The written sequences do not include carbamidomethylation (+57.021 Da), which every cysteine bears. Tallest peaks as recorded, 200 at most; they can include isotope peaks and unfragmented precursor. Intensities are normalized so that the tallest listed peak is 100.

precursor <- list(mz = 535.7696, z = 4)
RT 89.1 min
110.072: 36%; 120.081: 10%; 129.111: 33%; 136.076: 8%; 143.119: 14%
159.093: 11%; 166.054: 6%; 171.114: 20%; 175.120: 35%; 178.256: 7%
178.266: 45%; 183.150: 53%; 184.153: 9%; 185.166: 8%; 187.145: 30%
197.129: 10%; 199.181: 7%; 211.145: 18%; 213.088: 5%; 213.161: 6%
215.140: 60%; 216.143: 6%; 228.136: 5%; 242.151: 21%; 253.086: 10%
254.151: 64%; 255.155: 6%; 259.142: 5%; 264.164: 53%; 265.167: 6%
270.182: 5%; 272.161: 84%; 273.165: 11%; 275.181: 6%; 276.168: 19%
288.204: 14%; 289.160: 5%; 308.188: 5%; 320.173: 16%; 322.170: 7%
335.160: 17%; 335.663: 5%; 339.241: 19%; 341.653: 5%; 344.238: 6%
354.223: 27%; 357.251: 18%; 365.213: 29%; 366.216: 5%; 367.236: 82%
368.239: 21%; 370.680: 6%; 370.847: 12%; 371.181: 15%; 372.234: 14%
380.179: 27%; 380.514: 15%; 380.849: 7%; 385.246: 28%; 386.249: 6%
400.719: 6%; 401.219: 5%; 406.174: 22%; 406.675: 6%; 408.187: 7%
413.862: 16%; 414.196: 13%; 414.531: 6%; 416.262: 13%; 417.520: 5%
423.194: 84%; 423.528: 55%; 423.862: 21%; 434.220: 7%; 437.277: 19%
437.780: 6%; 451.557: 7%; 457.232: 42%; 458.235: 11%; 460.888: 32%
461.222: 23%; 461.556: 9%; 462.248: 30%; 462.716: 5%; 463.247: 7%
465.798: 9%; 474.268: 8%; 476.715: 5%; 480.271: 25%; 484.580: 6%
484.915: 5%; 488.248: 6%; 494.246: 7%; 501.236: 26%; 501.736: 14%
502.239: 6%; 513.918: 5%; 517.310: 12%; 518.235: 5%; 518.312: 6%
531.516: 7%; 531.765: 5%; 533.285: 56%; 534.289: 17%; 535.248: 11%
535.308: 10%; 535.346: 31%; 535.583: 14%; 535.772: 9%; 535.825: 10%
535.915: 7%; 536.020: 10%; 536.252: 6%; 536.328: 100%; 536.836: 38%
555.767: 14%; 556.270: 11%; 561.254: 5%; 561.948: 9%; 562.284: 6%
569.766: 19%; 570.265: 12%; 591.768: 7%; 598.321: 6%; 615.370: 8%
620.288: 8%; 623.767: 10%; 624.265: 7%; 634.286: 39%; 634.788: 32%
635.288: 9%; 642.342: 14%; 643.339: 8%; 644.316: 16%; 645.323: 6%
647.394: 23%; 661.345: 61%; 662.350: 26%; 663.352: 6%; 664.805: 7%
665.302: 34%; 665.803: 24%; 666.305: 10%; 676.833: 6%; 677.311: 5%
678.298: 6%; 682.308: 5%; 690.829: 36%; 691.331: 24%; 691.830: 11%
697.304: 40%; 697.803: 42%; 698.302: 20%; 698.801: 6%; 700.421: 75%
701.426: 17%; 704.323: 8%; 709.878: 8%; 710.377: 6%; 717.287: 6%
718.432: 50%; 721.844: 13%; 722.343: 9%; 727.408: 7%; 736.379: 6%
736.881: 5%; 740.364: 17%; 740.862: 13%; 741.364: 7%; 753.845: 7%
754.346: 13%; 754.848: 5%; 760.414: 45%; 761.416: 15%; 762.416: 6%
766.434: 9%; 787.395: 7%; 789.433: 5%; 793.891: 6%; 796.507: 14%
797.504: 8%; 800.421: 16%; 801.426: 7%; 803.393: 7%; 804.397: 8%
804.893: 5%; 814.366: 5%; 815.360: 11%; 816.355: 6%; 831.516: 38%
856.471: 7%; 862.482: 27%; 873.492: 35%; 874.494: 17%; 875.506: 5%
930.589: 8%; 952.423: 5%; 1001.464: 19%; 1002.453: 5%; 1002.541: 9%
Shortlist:
1) YRHPDAFNHELVQAWTR, secure
Chemical formula: C97H138N30O26; Intensity explained: 37%; Source protein: Beta-1,2-glucan production associated transmembrane protein (ndvB, Q2K345); Location: 1807-1823; Order taken from the database: Y1-R2, F7-N8
Peak labels: 110.072 is imm. H, 120.081 is imm. F, 136.076 is imm. Y, 159.093 is imm. W, 175.120 is y1+, 259.142 is y2-NH3+, 276.168 is y2+, 320.173 is b2+, 322.170 is y5-H2O++, 335.160 is b5++, 335.663 is b5++ M+1, 370.680 is b6++, 380.179 is b9+++, 380.514 is b9+++ M+1, 380.849 is b9+++ M+2, 423.194 is b10+++, 423.528 is b10+++ M+1, 423.862 is b10+++ M+2, 457.232 is b3+, 458.235 is b3+ M+1, 460.888 is b11+++, 461.222 is b11+++ M+1, 461.556 is b11+++ M+2, 462.248 is y3+, 463.247 is y3+ M+1, 501.236 is b8++, 501.736 is b8++ M+1, 502.239 is b8++ M+2, 531.516 is prec-NH3++++, 531.765 is prec-NH3++++ M+1, 533.285 is y4+, 534.289 is y4+ M+1, 535.772 is prec++++, 536.020 is prec++++ M+1, 561.254 is b9-NH3++, 561.948 is y14+++, 562.284 is y14+++ M+1, 569.766 is b9++, 570.265 is b9++ M+1, 634.286 is b10++, 634.788 is b10++ M+1, 635.288 is b10++ M+2, 644.316 is y5-NH3+, 645.323 is y5-NH3+ M+1, 661.345 is y5+, 662.350 is y5+ M+1, 663.352 is y5+ M+2, 690.829 is b11++, 691.331 is b11++ M+1, 691.830 is b11++ M+2, 736.379 is y12++, 736.881 is y12++ M+1, 740.364 is b12++, 740.862 is b12++ M+1, 741.364 is b12++ M+2, 760.414 is y6+, 761.416 is y6+ M+1, 762.416 is y6+ M+2, 793.891 is y13++, 804.397 is b13++, 804.893 is b13++ M+1, 856.471 is y7-NH3+, 873.492 is y7+, 874.494 is y7+ M+1, 1001.464 is b8+, 1002.541 is y8+

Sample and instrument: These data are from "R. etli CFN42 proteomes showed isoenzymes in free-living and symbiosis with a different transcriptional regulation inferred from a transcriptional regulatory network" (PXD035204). Sample species: Rhizobium etli CFN 42. Experimental condition: strain: CFN42; material: bacteroids from root nodules; setting: symbiosis with Phaseolus vulgaris; time: 18 days post-inoculation. Proteins were subjected to digestion with trypsin. For these measurements the instrument was LTQ and fragmentation was done by HCD.